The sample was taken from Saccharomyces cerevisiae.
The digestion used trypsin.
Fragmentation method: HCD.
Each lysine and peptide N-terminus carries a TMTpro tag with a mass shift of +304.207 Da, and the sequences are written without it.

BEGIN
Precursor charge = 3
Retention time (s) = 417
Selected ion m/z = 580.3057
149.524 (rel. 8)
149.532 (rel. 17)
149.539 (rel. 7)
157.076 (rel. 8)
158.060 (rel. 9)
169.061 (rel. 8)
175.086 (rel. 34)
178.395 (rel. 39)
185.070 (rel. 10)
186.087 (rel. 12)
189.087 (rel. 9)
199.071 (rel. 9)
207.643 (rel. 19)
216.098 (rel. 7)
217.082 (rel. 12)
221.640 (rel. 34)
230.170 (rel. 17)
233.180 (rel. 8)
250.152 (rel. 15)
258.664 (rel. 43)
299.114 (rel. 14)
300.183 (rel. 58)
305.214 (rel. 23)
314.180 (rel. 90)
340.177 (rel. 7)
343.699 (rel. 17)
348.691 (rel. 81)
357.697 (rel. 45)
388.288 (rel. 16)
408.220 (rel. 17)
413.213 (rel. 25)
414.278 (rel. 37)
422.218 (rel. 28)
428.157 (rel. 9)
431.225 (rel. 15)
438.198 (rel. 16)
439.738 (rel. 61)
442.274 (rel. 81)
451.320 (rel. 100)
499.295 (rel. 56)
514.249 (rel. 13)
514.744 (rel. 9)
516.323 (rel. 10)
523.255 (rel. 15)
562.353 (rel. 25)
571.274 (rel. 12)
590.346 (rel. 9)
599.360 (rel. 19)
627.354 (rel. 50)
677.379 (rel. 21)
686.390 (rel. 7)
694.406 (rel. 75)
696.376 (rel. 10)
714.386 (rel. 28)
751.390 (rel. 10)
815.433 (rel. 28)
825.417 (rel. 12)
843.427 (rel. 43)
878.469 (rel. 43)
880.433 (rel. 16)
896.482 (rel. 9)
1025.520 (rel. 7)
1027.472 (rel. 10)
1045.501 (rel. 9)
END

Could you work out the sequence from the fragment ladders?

Taking the precursor at m/z 580.3057 with its charge of 3+, we get a neutral mass of 1737.895 Da.

Reading the y ions from the C-terminus, with water plus a proton (19.018) as the start:
y1 451.320: +432.302 = K(+304.21)
y3 694.406: +243.086 = a gap, perhaps D + Q, or E + N, or G + W
y? 896.482: +202.076 = a gap, perhaps A + M, or C + V, or D + S, or T + T
y? 1025.520: +129.038 = E
Whole peptide (MH+) minus the last y ion: 713.38 = an open gap

In the b series, reading runs from the N-terminus and begins at a proton (1.007):
b1 442.274: +441.267 = H with the terminal +304.21
b2 499.295: +57.021 = G
b3 627.354: +128.059 = Q
b4 714.386: +87.032 = S
b5 843.427: +129.041 = E
b? 1045.501: +202.074 = a gap, perhaps A + M, or C + V, or D + S
Interval from the last b ion to the full peptide (MH+ less H2O): 675.39 = an open gap

From these steps alone: HGQSE<gap 202.074><gap 243.086>K.

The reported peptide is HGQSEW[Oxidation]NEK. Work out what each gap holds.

Gap 202.074 -> W[Oxidation] (202.074)
Gap 243.086 -> NE (243.086)
The peptide's calculated mass is 1737.893 Da.

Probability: 0.90
Annotation: {"int GQ": 186.087, "int SE-CO": 189.087, "int SE-H2O": 199.071, "int QS": 216.098, "int SE": 217.082, "b1++": 221.640, "b2++": 250.152, "tag ion": 305.214, "b3++": 314.180, "b4-H2O++": 348.691, "b4++": 357.697, "b5-H2O++": 413.213, "a1": 414.278, "b5++": 422.218, "y4-H2O++": 439.738, "b1": 442.274, "y1": 451.320, "b2": 499.295, "b6-H2O++": 514.249, "b6-NH3++": 514.744, "b6++": 523.255, "y2-H2O": 562.353, "b7-H2O++": 571.274, "a3": 599.360, "b3": 627.354, "y3-NH3": 677.379, "a4": 686.390, "y3": 694.406, "b4-H2O": 696.376, "b4": 714.386, "a5": 815.433, "b5-H2O": 825.417, "b5": 843.427, "y4-H2O": 878.469, "y4": 896.482, "y5": 1025.520, "b6": 1045.501}